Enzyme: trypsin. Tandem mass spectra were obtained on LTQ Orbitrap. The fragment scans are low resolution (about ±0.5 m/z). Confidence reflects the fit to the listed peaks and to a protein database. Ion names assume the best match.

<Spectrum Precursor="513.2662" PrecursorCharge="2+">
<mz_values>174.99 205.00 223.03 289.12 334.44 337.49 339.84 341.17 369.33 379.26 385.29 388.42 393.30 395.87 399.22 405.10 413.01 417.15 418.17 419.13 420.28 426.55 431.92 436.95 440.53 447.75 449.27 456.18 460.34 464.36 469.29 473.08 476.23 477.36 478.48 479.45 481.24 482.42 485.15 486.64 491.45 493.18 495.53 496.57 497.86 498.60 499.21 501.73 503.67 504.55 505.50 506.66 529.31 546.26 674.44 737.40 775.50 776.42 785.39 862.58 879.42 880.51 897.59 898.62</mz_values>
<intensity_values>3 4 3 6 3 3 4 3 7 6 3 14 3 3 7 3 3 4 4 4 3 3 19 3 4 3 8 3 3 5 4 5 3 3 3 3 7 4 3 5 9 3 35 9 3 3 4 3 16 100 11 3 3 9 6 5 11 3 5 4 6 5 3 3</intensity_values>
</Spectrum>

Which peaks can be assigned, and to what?
m/z 289.12: y(3) +AAK
m/z 418.17: y(4) +E
m/z 546.26: y(5) +Q
m/z 674.44: y(6) +K
m/z 775.50: y(7) +T
m/z 388.42: y(7)(2+)
m/z 862.58: y(8) +S
m/z 431.92: y(8)(2+)
m/z 737.40: b(6)
m/z 879.42: b(8) +AA
m/z 529.31: y(5)-NH3
m/z 504.55: parent-H2O(2+)
m/z 776.42: y(7) 13C

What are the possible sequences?
YSTKQEAAK, 0.99

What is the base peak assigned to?
The annotation at m/z 504.55 is parent-H2O(2+), which stands for the whole peptide after loss of water.

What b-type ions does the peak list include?
b6 and b8.

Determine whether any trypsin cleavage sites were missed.
missed=1; after K4.

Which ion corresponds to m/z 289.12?
m/z 289.12 is identified as y(3), representing the last 3 residues (AAK), charge 1+.